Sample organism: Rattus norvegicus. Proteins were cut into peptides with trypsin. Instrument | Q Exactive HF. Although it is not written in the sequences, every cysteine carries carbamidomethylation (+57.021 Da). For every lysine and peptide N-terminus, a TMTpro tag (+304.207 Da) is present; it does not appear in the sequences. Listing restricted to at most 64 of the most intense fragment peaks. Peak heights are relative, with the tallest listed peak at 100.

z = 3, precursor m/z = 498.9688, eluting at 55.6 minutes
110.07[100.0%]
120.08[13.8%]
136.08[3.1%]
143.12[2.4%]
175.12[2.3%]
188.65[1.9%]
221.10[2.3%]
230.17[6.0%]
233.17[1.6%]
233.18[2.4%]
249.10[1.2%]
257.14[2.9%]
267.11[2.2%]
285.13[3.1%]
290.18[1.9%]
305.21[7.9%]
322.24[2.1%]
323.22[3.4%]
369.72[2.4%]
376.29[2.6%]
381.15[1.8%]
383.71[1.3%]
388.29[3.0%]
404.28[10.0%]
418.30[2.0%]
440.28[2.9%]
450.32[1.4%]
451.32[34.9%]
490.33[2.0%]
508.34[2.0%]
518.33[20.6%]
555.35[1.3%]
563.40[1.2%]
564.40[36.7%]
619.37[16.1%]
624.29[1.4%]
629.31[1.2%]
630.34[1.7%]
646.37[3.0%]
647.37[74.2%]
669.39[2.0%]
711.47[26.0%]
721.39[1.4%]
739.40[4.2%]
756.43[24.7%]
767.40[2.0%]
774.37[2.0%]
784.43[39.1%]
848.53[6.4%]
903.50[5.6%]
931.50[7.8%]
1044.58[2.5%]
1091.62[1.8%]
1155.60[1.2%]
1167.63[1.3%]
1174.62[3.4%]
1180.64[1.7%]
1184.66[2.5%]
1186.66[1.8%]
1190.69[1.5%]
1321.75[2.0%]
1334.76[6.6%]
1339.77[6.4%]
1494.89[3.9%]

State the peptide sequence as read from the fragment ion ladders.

From precursor m/z 498.9688 and charge 3+, the neutral mass comes to 1493.885 Da.

y series, reading in from the C-terminus, initial value water plus a proton (19.018):
y1 451.32: +432.30 = K(+304.21)
y2 564.40: +113.08 = L/I
y3 711.47: +147.07 = F
y4 848.53: +137.06 = H
y6 1091.62: +243.09 = a gap that could be D + Q, or E + N, or G + W
From the final y ion to the full peptide (MH+): 403.27 = V with the terminal +304.21

b-ion ladder, read starting at the N-terminus, from a single proton (1.007):
b1 404.28: +403.27 = V with the terminal +304.21
b2 518.33: +114.05 = N
b3 647.37: +129.04 = E
b4 784.43: +137.06 = H
b5 931.50: +147.07 = F
b6 1044.58: +113.08 = L/I
The whole peptide (MH+ - H2O) lies 432.30 above the last b ion, matching K(+304.21)

This spectrum was matched to VNEHFLK, which has a computed mass of 1493.885 Da. The steps do not tell L from I, so the letters chosen there are not shown by the ladders.

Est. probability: 0.99
Fragment matches: 110.07 imm H | 120.08 imm F | 249.10 internal EH-H2O | 257.14 internal HF-CO | 267.11 internal EH | 285.13 internal HF | 305.21 intact tag | 376.29 a1 | 381.15 internal NEH | 383.71 b4-H2O 2+ | 404.28 b1 | 451.32 y1 | 490.33 a2 | 518.33 b2 | 564.40 y2 | 619.37 a3 | 630.34 b3-NH3 | 647.37 b3 | 711.47 y3 | 756.43 a4 | 767.40 b4-NH3 | 784.43 b4 | 848.53 y4 | 903.50 a5 | 931.50 b5 | 1044.58 b6 | 1091.62 y6 | 1494.89 prec